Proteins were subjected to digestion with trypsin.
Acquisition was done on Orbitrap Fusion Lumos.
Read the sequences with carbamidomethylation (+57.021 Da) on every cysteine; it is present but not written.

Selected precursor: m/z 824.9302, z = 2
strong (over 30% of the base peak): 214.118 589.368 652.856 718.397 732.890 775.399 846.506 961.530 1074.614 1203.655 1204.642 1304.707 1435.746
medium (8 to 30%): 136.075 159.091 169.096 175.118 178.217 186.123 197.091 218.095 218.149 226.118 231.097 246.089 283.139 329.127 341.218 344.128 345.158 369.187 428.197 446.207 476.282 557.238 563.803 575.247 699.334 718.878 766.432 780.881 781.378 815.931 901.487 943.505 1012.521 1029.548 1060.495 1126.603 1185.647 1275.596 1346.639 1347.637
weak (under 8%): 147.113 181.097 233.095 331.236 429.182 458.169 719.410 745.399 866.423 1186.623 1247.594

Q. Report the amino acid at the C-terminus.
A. Arginine [R].

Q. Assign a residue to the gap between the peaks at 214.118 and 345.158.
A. Gap: 131.040 | Match: methionine (M) | Residue mass: 131.040

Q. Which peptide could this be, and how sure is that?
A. VNMTELDKEISTLR
Est. probability: 99%

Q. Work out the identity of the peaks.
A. y1 (175.118) | a2 (186.123) | b2-NH3 (197.091) | b2 (214.118) | NM-CO internal (218.095) | TE internal (231.097) | MT internal (233.095) | NM internal (246.089) | b3 (345.158) | b4-H2O (428.197) | b4-NH3 (429.182) | b4 (446.207) | y4 (476.282) | b5-H2O (557.238) | b5 (575.247) | y5 (589.368) | y11++ (652.856) | y13++ (775.399) | parent-H2O++ (815.931) | y7 (846.506) | y8 (961.530) | b9 (1060.495) | y9 (1074.614) | y10-H2O (1185.647) | y10-NH3 (1186.623) | y10 (1203.655) | y11 (1304.707) | y12 (1435.746)

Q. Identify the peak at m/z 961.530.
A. The m/z 961.530 peak is y8, meaning the last 8 residues (DKEISTLR), charge 1+.